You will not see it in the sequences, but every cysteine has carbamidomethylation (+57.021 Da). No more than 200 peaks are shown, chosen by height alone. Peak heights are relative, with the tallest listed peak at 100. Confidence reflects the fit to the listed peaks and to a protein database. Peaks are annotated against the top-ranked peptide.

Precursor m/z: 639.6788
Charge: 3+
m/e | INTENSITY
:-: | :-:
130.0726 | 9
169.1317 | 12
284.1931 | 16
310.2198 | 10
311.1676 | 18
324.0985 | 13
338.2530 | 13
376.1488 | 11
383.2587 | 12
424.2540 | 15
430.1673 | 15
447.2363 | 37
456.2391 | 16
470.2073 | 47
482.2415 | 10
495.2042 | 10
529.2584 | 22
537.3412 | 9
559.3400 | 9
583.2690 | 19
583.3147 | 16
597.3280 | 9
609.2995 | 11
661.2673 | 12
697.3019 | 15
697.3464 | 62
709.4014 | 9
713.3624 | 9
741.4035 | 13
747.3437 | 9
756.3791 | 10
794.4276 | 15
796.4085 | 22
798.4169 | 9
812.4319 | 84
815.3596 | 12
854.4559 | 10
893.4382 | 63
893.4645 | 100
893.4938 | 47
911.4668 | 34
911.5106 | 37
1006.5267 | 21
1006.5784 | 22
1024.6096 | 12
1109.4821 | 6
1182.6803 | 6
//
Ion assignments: 893.4645 y(7), 812.4319 b(7), 697.3464 y(5), 470.2073 y(3), 893.4938 b(8)-18, 447.2363 y(7)^2, 911.5106 b(8), 1006.5784 b(9)-18, 796.4085 y(6), 1006.5267 y(8), 284.1931 b(3), 794.4276 b(7)-18, 383.2587 b(4)
Possible identities:
#1 LGIVWQDVLPVNIYCK [0.99]
Chemical formula: C90H141N21O23S
Monoisotopic mass: 1916.0230 Da
Matched intensity: 52%
Bonds covered: 8 of 15
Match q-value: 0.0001
Protein match: Centromere/kinetochore protein zw10 homolog (ZW10, O43264)
Protein positions: 636-651
Protein's organism: Homo sapiens
Order taken from the database: L1-I3, W5-D7, N12-I13, Y14-K16

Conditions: Sample species: Homo sapiens. Recorded for this sample: strain: induced pluripotent stem cell line 606A1, passage 46; material: cell lysate. Proteins were proteolysed with trypsin. Instrument = TripleTOF 5600.